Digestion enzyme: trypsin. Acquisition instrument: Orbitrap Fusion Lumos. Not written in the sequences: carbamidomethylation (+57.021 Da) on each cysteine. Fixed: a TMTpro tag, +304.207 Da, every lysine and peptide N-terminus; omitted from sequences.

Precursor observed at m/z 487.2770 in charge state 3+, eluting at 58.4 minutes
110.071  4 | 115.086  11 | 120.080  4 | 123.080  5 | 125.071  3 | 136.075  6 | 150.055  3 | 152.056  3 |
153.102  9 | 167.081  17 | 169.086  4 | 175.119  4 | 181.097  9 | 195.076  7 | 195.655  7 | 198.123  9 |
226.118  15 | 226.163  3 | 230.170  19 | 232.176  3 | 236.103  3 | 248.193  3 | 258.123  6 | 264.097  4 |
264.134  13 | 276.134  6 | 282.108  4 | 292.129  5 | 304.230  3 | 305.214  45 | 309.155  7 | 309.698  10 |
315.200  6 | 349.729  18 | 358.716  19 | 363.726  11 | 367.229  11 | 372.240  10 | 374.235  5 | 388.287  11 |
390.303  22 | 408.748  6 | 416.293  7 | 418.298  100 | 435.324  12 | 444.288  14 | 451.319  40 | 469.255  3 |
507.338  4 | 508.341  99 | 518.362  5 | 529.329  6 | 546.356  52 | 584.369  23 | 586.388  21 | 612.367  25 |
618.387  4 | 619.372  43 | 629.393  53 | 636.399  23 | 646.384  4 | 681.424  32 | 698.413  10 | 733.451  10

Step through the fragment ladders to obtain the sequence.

Precursor m/z 487.2770, charge 3+, neutral mass 1458.809 Da.

y ladder as read from the C-terminus, with water plus a proton (19.018) as the base:
y1 451.319: +432.301 = K(+304.21)
y2 508.341: +57.022 = G
y3 636.399: +128.058 = Q
y4 733.451: +97.052 = P
Whole peptide (MH+) minus the last y ion: 726.37 = an unread stretch

b ladder as read from the N-terminus, with a proton (1.007) as the base:
b1 418.298: +417.291 = L/I with the terminal +304.21
b2 546.356: +128.058 = Q

b 546.356 plus y 733.451 differs from the neutral mass plus two protons by 181.02 = T(+79.97)

The peptide that matches is LQT(+79.97)PQGK, with a calculated mass of 1458.809 Da. The masses do not tell L from I, so that choice is not read from the ladders.

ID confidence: 99%
Ion assignments: y1 451.319, y1^2+ 226.163, y2 508.341, y3 636.399, y4 733.451, y4^2+ 367.229, b1 418.298, b2 546.356, y3-H2O 618.387, y3-NH3 619.372, y4-NH3^2+ 358.716, y5-H3PO4^2+ 408.748, b2-NH3 529.329, b3-H3PO4 629.393, a1 390.303, a2 518.362, int. PQ-CO 198.123, int. PQ 226.118, tag ion 305.214